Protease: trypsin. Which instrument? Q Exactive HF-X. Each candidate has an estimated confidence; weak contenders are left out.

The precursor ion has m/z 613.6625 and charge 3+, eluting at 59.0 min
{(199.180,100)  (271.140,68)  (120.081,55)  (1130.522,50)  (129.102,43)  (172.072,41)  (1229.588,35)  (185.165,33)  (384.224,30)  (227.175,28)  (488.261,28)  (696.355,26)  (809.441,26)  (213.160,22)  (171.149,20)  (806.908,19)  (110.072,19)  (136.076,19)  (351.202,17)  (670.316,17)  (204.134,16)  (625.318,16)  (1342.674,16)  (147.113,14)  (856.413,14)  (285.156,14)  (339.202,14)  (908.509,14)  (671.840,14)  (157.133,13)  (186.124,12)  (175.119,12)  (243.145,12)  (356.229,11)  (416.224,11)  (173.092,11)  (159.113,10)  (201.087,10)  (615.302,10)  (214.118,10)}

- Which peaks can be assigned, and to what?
  y(1) +K (147.113); y(2) +G (204.134); y(3) +F (351.202); y(4) +H (488.261); y(5) +H (625.318); y(6) +A (696.355); y(7) +L (809.441); y(8) +V (908.509); y(9) +C(+119.00) (1130.522); y(10) +V (1229.588); y(10)(2+) (615.302); y(11) +L (1342.674); y(11)(2+) (671.840); y(14)(2+) +GNV (806.908); b(2) +LL (227.175); y(1)-H2O (129.102); y(2)-H2O (186.124); a(2) (199.180); internal-GN (172.072); internal-VL-CO (185.165); internal-VL (213.160); internal-NV (214.118); internal-GNV (271.140); internal-LGN (285.156); internal-LGNV (384.224); imm(H) (110.072); imm(F) (120.081)

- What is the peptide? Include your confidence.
  LLGNVLVC(+119.00)VLAHHFGK (0.90)

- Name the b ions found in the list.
  b2.

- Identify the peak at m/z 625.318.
  m/z 625.318 represents y(5), namely the last 5 residues (HHFGK), charge 1+.